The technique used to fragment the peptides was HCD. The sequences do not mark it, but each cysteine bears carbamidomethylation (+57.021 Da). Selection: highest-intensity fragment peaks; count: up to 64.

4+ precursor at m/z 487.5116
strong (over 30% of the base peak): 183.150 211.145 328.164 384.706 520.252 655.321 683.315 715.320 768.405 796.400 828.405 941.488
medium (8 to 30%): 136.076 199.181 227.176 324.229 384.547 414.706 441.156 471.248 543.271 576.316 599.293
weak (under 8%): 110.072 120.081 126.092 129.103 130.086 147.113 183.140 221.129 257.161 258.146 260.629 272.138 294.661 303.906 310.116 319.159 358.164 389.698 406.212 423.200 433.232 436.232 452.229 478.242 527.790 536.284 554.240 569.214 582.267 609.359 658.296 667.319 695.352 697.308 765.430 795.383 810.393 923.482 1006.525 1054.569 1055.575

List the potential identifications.
TFRDYLPILLGDHMQK (99%)

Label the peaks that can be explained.
y1 +K: 147.113
y3 +MQ: 406.212
y4 +H: 543.271
y4^2+: 272.138
y5 +D: 658.296
y6 +G: 715.320
y6^2+: 358.164
y7 +L: 828.405
y7^2+: 414.706
y8 +L: 941.488
y8^2+: 471.248
y9 +I: 1054.569
y9^2+: 527.790
y10^2+ +P: 576.316
y10^3+: 384.547
y15^2+: 923.482
b4: 520.252
b4^2+: 260.629
b5 +Y: 683.315
b6 +L: 796.400
y1-H2O: 129.103
y1-NH3: 130.086
y2-H2O: 257.161
y2-NH3: 258.146
y6-H2O: 697.308
y7-H2O: 810.393
b6-H2O^2+: 389.698
a2: 221.129
a5: 655.321
a6: 768.405
int(LP-CO): 183.150
int(IL-CO): 199.181
int(LP): 211.145
int(IL): 227.176
int(GDH): 310.116
int(LPI): 324.229
int(LGDH): 423.200
int(GDHM): 441.156
int(FRDY): 582.267
int(PILLGD): 609.359
immonium H: 110.072
immonium F: 120.081
immonium Y: 136.076
y9 13C: 1055.575

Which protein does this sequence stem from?
Lactoperoxidase (LPO, P22079), residues 425 to 440.

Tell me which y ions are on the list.
y1, y3, y4, y5, y6, y7, y8, y9, y10 and y15.

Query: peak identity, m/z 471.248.
At m/z 471.248 the ion is y8^2+, which denotes the last 8 residues (LLGDHMQK), charge 2+.